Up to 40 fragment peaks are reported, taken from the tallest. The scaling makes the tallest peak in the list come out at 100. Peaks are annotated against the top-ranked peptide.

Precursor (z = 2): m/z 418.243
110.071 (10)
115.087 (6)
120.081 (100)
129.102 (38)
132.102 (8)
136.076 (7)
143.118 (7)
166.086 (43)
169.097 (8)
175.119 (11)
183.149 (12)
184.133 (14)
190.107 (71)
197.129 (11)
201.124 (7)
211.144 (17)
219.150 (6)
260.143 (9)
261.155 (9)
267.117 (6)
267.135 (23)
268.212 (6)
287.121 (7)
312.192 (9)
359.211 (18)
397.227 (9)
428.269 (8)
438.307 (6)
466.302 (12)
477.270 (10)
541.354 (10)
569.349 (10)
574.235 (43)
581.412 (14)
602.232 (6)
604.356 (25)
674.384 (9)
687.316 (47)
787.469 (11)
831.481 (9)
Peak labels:
y1: 166.086
y2: 267.135
y4: 477.270
b2: 260.143
b3: 359.211
b5: 569.349
a5: 541.354
internal PIT: 312.192
internal KVPI: 438.307
imm(F): 120.081
Top candidate: MKVPITF 0.90
Molecular formula: C40H66N8O9S | Calculated monoisotopic mass: 834.4673 Da | Explained intensity: 34% | Cleavages seen: 4 of 6 | Neutral mass: 834.471 Da | Cleavage: one end was not made by the enzyme | Order not fixed by the main ion series: M1-K2, P4-I5

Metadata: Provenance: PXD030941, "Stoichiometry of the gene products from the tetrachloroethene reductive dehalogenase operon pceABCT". Protease: trypsin. These spectra were measured on Orbitrap Exploris 480.